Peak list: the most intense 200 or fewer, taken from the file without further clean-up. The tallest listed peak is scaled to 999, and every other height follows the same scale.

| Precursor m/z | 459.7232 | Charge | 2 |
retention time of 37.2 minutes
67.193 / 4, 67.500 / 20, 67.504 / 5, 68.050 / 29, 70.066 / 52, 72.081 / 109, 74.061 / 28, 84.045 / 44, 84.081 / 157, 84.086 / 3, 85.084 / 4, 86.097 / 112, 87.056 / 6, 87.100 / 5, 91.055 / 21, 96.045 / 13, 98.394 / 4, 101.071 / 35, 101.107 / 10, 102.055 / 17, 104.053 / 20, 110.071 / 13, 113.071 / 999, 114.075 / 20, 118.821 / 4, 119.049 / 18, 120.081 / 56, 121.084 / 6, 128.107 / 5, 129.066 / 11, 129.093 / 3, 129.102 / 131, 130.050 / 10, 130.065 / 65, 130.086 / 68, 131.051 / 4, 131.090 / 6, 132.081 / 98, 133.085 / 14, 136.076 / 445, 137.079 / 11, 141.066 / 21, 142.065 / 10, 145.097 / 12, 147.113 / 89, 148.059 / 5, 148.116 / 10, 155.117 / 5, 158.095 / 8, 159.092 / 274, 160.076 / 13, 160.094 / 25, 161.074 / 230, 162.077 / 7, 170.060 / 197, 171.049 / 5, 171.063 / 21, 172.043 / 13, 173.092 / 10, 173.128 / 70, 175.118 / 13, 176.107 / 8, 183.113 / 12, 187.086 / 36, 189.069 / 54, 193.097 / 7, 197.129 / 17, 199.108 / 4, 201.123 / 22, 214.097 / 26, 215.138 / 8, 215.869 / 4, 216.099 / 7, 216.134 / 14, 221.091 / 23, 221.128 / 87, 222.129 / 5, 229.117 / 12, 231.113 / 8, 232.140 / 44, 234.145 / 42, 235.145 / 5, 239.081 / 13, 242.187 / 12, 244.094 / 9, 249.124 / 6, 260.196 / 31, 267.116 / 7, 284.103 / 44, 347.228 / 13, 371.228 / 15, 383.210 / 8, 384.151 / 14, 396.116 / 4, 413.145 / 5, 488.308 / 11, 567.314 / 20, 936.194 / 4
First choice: GMYGYLSK (confident, 98%)
Molecular formula: C42H63N9O12S; Backbone bonds with an ion: 5 of 7; Taxon: Priestia megaterium; Neutral mass: 917.432 Da
Peak identities: 84.081 is imm(K-NH3), 85.084 is imm(K-NH3) M+1, 86.097 is imm(L/I), 87.100 is imm(L/I) M+1, 101.107 is imm(K), 104.053 is imm(M), 129.102 is y1-H2O, 130.086 is y1-NH3, 131.090 is y1-NH3 M+1, 136.076 is imm(Y), 137.079 is imm(Y) M+1, 147.113 is y1, 148.116 is y1 M+1, 161.074 is a2, 162.077 is a2 M+1, 189.069 is b2, 216.134 is y2-H2O, 234.145 is y2, 235.145 is y2 M+1, 347.228 is y3, 567.314 is y5

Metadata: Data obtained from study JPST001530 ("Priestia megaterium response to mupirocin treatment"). Sampled organism(s): Priestia megaterium NBRC 15308 = ATCC 14581. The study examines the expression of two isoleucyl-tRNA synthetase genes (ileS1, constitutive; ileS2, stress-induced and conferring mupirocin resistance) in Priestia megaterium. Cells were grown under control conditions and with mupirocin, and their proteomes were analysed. Sample conditions: strain: NBRC 15308 (ATCC 14581). Digestion protease: trypsin. Measurements were performed with Q Exactive as the instrument.